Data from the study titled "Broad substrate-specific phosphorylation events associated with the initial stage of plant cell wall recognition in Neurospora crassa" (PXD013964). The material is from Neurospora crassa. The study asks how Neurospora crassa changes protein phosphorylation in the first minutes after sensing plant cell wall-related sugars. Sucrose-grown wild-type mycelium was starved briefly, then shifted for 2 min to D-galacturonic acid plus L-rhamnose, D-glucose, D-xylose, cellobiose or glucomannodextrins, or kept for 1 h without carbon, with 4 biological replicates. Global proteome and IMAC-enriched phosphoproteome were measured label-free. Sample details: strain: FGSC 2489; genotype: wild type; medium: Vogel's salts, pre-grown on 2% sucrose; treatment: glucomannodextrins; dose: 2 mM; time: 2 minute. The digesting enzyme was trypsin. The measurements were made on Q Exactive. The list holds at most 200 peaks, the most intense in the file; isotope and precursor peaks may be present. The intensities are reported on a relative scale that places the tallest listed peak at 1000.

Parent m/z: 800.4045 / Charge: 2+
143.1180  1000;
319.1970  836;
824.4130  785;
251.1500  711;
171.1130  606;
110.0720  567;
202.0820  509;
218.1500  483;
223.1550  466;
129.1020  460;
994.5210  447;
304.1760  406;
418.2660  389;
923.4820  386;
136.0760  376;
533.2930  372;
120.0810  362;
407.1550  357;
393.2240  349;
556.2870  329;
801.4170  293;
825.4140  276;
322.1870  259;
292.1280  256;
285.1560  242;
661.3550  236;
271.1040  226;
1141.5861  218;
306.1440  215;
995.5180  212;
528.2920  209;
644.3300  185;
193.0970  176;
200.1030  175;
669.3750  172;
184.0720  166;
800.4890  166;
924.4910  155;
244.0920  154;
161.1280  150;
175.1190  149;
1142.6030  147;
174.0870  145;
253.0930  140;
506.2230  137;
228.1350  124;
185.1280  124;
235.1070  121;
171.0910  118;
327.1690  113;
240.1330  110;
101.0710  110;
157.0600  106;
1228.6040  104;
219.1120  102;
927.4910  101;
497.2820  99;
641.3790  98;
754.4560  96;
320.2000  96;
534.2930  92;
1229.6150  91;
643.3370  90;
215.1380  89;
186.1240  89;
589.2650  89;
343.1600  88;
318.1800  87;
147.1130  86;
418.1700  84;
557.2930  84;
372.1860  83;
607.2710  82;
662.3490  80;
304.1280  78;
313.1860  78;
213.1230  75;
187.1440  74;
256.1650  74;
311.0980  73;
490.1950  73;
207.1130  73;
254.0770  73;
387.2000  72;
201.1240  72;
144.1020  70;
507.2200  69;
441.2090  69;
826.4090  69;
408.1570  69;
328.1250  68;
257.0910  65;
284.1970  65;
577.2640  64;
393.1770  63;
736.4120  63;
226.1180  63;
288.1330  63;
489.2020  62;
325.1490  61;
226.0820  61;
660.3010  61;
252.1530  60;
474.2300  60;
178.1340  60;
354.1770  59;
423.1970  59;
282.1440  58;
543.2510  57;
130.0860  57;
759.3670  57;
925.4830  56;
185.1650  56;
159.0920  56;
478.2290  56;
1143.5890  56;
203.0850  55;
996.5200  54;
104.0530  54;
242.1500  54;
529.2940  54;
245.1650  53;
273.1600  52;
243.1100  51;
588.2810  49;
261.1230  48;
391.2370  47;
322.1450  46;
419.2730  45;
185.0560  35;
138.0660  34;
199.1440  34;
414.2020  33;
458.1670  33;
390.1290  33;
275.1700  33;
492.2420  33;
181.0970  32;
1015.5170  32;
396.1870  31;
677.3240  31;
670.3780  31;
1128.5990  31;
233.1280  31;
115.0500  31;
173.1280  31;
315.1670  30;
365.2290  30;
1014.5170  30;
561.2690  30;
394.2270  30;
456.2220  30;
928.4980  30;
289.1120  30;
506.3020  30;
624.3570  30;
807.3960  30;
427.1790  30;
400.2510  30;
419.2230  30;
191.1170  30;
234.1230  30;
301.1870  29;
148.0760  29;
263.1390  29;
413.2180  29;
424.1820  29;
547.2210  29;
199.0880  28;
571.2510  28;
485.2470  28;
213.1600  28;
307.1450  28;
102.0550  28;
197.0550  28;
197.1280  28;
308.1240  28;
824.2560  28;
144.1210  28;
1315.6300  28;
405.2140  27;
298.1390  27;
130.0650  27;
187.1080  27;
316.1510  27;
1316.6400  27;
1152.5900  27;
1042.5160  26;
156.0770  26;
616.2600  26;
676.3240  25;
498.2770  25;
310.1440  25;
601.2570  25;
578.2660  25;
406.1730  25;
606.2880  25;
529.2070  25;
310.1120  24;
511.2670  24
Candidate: no peptide assigned
Neutral mass: 1598.794 Da